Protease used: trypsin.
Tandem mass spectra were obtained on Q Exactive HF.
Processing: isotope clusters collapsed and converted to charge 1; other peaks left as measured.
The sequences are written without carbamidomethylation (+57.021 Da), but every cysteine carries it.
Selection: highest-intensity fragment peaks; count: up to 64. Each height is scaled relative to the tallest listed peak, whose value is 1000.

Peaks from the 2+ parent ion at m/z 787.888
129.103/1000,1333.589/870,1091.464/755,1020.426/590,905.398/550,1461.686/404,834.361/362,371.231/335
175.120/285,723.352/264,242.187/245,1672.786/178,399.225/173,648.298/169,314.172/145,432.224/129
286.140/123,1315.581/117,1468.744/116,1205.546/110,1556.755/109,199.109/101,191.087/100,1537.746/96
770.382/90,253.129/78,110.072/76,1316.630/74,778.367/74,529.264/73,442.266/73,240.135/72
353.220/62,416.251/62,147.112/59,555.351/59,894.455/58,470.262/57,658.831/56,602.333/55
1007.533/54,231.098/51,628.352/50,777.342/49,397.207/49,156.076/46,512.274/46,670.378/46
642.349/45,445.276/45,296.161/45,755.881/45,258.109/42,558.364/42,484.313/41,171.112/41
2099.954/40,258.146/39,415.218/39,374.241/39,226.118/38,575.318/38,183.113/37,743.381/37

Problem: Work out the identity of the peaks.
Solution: 175.12 = y1 +R; 432.22 = y4 +GAE; 648.30 = y6 +SE; 777.34 = y7 +E; 834.36 = y8 +G; 905.40 = y9 +A; 1020.43 = y10 +D; 1091.46 = y11 +A; 1333.59 = y13 +EL; 1461.69 = y14 +K; 242.19 = b2 +IK; 371.23 = b3 +E; 484.31 = b4 +L; 555.35 = b5 +A; 670.38 = b6 +D; 1315.58 = y13-18; 353.22 = b3-18; 240.14 = KE-18 internal; 258.11 = ADA internal; 258.15 = KE internal; 296.16 = ELA-18 internal; 314.17 = ELA internal; 442.27 = KELA internal

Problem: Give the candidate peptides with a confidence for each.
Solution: IKELADAGESEGAER
Probability: 0.99
Next best: none found

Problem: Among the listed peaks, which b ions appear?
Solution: b2, b3, b4, b5 and b6.

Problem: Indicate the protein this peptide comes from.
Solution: Aldehyde dehydrogenase AldA (aldA, A0ABY3YZF7), residues 341 to 355.

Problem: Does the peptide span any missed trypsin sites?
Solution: 1, on the C-terminal side of K2.

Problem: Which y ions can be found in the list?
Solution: y1, y4, y6, y7, y8, y9, y10, y11, y13 and y14.